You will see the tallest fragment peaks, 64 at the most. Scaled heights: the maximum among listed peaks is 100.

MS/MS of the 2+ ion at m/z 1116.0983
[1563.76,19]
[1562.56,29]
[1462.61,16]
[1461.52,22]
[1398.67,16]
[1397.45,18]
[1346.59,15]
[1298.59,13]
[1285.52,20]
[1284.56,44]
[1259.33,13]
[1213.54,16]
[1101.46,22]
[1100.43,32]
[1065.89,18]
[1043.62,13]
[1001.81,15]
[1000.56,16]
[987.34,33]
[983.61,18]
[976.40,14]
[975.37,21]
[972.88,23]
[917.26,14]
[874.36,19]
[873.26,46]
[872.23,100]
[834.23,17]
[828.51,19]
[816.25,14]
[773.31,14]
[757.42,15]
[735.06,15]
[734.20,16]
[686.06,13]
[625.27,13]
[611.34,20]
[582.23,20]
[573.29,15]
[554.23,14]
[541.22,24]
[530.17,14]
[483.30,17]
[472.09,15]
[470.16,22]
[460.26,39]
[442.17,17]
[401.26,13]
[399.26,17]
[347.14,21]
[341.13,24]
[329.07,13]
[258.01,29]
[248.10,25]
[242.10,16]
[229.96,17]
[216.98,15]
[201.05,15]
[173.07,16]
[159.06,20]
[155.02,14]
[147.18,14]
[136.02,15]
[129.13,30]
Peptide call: VLQEAQTDNEQFAALLLVTK
Match probability: 99%
Calculated mass: 2230.1845 Da
Bonds covered: 11 of 19
Observed mass: 2230.182 Da
Order not shown by the fragments: V1-Q3, Q6-D8, N9-F12, A14-L15
What each peak is: y4 at 460.26 | a10 at 1100.43 | y2 at 248.10 | b3 at 341.13 | b5 at 541.22 | b4 at 470.16 | y3 at 347.14 | y8 at 828.51 | a4 at 442.17 | y7 at 757.42 | y5 at 573.29 | y12 at 1346.59 | y1 at 147.18

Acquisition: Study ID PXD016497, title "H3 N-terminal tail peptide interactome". Origin (species): Xenopus laevis. Conditions of this sample: material: egg extract; extract: biotinylated H3.3 N-terminal tail peptide pull-down, streptavidin beads. The digesting enzyme was trypsin. These are HCD spectra acquired on Orbitrap Fusion. The fragment scans are low resolution (about ±0.5 m/z).